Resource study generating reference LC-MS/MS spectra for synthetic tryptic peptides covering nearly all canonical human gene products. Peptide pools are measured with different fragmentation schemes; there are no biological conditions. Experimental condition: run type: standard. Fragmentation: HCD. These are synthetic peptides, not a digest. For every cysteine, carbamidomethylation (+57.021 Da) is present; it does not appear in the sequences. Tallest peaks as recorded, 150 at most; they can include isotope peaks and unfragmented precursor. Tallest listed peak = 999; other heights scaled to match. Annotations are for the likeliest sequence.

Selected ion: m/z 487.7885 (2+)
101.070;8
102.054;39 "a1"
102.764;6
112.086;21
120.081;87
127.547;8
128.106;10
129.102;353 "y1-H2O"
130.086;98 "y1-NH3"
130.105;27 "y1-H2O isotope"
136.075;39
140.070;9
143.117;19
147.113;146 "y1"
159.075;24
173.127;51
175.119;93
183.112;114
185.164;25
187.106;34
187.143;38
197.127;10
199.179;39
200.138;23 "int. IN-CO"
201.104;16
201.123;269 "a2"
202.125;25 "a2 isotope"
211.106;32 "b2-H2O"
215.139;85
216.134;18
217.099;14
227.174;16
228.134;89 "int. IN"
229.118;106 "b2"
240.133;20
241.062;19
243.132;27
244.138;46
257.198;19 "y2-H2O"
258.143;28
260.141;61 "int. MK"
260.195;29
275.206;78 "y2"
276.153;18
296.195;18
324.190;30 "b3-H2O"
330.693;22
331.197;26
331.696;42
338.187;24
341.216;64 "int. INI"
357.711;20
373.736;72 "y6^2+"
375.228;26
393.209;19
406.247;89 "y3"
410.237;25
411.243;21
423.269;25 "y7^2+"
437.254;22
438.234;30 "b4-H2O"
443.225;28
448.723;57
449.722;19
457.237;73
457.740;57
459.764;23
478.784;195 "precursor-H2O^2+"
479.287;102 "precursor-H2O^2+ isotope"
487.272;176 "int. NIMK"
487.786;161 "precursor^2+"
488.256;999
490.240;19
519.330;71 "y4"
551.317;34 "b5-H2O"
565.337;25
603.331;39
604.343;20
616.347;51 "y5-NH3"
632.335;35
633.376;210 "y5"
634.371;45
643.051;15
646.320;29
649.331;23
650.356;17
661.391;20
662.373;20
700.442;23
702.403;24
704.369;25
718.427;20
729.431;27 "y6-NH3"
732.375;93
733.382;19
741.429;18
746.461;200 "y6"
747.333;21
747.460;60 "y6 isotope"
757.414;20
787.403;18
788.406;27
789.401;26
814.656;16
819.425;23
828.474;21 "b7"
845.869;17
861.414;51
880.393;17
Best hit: EVINIMKK
Confidence: 99%
Modifications: none
Precursor error: -0.6 ppm
Matched intensity: 48%
Cleavages seen: 7 of 7
Precursor neutral mass: 973.562 Da